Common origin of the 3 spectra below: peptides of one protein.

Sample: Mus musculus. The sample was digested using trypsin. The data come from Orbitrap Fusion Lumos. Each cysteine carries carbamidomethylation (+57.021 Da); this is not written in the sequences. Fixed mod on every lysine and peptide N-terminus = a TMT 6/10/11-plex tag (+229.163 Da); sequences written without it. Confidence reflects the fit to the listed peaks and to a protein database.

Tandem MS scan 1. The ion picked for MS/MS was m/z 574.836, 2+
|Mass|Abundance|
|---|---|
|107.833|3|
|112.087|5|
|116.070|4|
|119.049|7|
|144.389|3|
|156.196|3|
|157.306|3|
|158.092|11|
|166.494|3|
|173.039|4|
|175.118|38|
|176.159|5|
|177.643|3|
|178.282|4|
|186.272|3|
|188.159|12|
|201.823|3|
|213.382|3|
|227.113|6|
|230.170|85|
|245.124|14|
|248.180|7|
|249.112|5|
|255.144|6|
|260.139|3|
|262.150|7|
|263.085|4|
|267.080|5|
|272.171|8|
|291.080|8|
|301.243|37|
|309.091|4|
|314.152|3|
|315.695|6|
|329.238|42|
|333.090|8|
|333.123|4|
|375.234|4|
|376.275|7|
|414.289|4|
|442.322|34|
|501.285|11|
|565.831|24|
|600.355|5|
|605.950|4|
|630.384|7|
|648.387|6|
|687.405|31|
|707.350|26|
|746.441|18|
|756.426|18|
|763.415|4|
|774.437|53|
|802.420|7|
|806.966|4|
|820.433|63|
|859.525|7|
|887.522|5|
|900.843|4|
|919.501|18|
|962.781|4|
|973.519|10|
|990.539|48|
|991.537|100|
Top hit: VLMGGSLSR (very strong)
Fragment ions: 175.12 y1, 262.15 y2, 375.23 y3, 707.35 y7, 820.43 y8, 329.24 b1, 442.32 b2, 630.38 b4, 687.41 b5, 774.44 b6, 887.52 b7, 158.09 y1-NH3, 245.12 y2-NH3, 802.42 y8-H2O, 756.43 b6-H2O, 301.24 a1, 746.44 a6, 859.53 a7, 565.83 precursor-H2O(2+), 333.12 int MGGS, 112.09 immonium R-NH3, 230.17 intact tag

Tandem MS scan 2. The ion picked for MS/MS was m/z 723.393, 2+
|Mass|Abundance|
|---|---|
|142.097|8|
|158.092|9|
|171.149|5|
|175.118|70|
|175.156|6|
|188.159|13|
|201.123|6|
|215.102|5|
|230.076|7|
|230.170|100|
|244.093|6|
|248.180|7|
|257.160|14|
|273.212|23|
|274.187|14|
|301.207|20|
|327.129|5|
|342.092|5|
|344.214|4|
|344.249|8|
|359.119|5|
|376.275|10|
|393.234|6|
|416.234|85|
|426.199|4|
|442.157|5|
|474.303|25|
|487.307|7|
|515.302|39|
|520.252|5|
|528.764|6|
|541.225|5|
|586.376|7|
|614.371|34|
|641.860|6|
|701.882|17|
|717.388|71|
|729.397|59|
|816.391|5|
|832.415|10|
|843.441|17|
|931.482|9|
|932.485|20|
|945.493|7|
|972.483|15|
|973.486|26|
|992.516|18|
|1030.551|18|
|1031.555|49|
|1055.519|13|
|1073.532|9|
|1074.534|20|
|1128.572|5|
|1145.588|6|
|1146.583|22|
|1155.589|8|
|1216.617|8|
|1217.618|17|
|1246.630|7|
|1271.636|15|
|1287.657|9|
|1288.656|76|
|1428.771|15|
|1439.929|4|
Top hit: ADVVDNETVVR (very strong)
Fragment ions: 175.12 y1, 274.19 y2, 474.30 y4, 717.39 y6, 832.42 y7, 931.48 y8, 1030.55 y9, 1145.59 y10, 301.21 b1, 416.23 b2, 515.30 b3, 614.37 b4, 729.40 b5, 843.44 b6, 972.48 b7, 1073.53 b8, 158.09 y1-NH3, 257.16 y2-NH3, 1055.52 b8-H2O, 273.21 a1, 487.31 a3, 586.38 a4, 201.12 int TV, 215.10 int DV, 230.08 int DN, 244.09 int NE, 359.12 int DNE, 230.17 intact tag

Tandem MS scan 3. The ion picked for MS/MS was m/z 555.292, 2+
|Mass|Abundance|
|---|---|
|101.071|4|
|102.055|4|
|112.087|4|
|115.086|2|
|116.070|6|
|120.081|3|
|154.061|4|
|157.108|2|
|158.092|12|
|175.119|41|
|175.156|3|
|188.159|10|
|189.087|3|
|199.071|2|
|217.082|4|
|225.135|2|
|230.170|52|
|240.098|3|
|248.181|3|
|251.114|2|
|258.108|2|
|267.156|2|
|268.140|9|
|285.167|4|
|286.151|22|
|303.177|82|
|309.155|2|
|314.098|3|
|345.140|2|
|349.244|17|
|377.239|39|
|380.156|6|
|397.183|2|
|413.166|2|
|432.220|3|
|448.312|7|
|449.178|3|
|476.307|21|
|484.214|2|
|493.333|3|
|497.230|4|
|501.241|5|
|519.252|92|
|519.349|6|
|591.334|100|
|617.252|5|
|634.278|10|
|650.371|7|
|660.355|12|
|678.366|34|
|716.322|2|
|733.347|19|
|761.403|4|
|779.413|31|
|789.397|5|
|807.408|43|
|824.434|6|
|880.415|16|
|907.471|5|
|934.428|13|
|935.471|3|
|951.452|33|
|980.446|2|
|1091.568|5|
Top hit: FVDSEQR (very strong)
Fragment ions: 175.12 y1, 303.18 y2, 432.22 y3, 519.25 y4, 634.28 y5, 733.35 y6, 377.24 b1, 476.31 b2, 591.33 b3, 678.37 b4, 807.41 b5, 935.47 b6, 157.11 y1-H2O, 158.09 y1-NH3, 285.17 y2-H2O, 286.15 y2-NH3, 501.24 y4-H2O, 617.25 y5-NH3, 716.32 y6-NH3, 660.36 b4-H2O, 789.40 b5-H2O, 349.24 a1, 448.31 a2, 650.37 a4, 779.41 a5, 907.47 a6, 189.09 int SE-CO, 199.07 int SE-H2O, 217.08 int SE, 240.10 int EQ-H2O, 258.11 int EQ, 345.14 int SEQ, 101.07 immonium Q, 102.06 immonium E, 112.09 immonium R-NH3, 120.08 immonium F, 230.17 intact tag

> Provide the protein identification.
Epithelial splicing regulatory protein 2 (Esrp2, Q8K0G8).

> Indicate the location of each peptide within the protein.
ADVVDNETVVR (240-250), FVDSEQR (295-301), VLMGGSLSR (551-559).

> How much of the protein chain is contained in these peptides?
Residue count: 27 covered of 717 total (4%).